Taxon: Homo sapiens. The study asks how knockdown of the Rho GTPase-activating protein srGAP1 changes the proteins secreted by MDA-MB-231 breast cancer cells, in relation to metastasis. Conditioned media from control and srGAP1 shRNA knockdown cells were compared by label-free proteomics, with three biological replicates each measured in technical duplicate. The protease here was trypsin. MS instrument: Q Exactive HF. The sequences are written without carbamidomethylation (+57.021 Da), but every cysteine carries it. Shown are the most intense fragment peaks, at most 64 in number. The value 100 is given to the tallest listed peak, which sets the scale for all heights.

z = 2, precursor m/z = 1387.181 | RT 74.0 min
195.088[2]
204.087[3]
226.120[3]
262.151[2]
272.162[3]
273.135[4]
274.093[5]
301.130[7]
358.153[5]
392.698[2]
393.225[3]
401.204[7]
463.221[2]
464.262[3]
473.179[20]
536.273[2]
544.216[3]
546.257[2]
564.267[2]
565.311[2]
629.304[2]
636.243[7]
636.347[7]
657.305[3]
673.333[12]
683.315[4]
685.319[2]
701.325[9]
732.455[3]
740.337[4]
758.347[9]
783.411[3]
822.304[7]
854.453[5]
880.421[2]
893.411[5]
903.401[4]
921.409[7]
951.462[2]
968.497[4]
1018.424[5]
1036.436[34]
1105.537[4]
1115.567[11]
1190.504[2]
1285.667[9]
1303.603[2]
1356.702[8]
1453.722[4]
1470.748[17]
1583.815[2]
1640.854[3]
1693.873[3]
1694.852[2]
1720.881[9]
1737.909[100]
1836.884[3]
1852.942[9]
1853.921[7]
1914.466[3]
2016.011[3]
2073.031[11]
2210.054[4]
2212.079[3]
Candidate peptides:
1. TLGEYHGYDPGINAGIFNAFATAAFR (very high, 99%)
Formula: C128H181N33O37; Calculated monoisotopic mass: 2772.3296 Da; Intensity explained: 85%; Bonds covered: 20 of 25; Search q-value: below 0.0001; Residues the ladder does not order: T1-G3, G15-I16, A24-R26
What each peak is:
1737.909 → y17
1036.436 → b9
473.179 → int(HGYD)
1470.748 → y14
673.333 → a6
2073.031 → y20
1115.567 → y10
701.325 → b6
758.347 → b7
1285.667 → y12
1852.942 → y18
1720.881 → y17-NH3
1356.702 → y13
921.409 → b8
301.130 → int(YH)
636.347 → y6
401.204 → b4
893.411 → a8
1018.424 → b9-H2O
358.153 → int(YHG)
854.453 → y8
683.315 → b6-H2O
740.337 → b7-H2O
1105.537 → y21++
273.135 → int(YH-CO)
968.497 → y9
2210.054 → y21
1453.722 → y14-NH3
903.401 → b8-H2O
1640.854 → y16
393.225 → y3
2016.011 → y19
783.411 → y7
464.262 → y4
272.162 → b3
546.257 → b5-H2O
565.311 → y5
1583.815 → y15
1190.504 → b11
195.088 → int(HG)
564.267 → b5
951.462 → y9-NH3
1303.603 → b12
536.273 → a5
463.221 → int(LGEY)